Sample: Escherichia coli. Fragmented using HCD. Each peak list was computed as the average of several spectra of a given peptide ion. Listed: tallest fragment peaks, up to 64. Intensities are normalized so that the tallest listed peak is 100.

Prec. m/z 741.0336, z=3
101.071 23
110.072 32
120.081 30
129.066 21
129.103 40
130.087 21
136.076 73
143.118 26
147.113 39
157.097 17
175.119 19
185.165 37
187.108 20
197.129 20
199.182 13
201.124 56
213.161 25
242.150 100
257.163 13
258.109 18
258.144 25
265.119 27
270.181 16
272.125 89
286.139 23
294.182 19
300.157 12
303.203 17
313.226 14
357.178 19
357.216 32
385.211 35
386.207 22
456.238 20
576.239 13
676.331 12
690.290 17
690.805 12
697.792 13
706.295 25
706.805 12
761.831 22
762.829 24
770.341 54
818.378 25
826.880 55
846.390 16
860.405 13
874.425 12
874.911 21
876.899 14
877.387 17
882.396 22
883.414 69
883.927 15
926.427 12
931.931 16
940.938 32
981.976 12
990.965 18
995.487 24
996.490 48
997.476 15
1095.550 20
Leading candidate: AGLVDILGASGAENVQGEVQQK with a potassium ion in place of a proton (+37.956 Da); the site is not settled
How sure: probable
Peak assignments: y1 147.113; y13^2 706.295; y15^2 770.341; y16^2 826.880; y17^2 883.414; y18^2 940.938; b2 129.066; b3 242.150; b5 456.238; y1-H2O 129.103; y1-NH3 130.087; y2-H2O 257.163; y2-NH3 258.144; y3-NH3 386.207; y13-NH3^2 697.792; y15-NH3^2 761.831; y16-NH3^2 818.378; y17-H2O^2 874.425; y17-NH3^2 874.911; y18-H2O^2 931.931; y19-NH3^2 981.976; a2 101.071; GLV internal 270.181; GEV internal 286.139; EVQ internal 357.178; GLVD internal 385.211; y13^2 13C 706.805; y17^2 13C 883.927